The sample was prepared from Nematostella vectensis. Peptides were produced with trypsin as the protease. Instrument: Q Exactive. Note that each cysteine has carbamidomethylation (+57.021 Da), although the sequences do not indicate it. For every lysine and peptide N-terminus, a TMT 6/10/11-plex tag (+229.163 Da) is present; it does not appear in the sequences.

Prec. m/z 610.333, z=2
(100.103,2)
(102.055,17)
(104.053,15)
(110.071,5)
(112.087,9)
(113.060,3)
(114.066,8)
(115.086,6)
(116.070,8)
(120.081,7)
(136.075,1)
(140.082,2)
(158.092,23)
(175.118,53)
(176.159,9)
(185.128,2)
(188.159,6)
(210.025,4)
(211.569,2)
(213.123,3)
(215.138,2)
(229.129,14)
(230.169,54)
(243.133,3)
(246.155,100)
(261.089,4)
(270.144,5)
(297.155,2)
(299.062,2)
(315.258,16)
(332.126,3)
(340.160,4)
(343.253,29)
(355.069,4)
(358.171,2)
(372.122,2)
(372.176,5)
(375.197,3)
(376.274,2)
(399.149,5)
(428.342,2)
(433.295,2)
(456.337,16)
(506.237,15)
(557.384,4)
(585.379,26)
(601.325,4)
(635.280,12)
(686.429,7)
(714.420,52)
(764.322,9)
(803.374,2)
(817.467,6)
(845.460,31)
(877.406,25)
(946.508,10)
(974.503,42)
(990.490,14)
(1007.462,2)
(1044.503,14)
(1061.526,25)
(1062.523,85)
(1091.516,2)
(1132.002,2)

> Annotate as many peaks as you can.
175.118,y1 +R
246.155,y2 +A
375.197,y3 +E
506.237,y4 +M
635.280,y5 +E
764.322,y6 +E
877.406,y7 +L
343.253,b1 +L
456.337,b2 +L
585.379,b3 +E
714.420,b4 +E
845.460,b5 +M
974.503,b6 +E
158.092,y1-17
229.129,y2-17
358.171,y3-17
315.258,a1
428.342,a2
557.384,a3
686.429,a4
817.467,a5
946.508,a6
601.325,parent-18^2
215.138,internal-LE-28
243.133,internal-LE
261.089,internal-EM
332.126,internal-MEA
372.176,internal-LEE
102.055,immonium E
104.053,immonium M
112.087,immonium R-17
230.169,intact tag

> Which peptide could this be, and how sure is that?
LLEEMEAR (99%)

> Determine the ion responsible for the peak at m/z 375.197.
The ion observed at m/z 375.197 is y3. It represents the last 3 residues (EAR), charge 1+.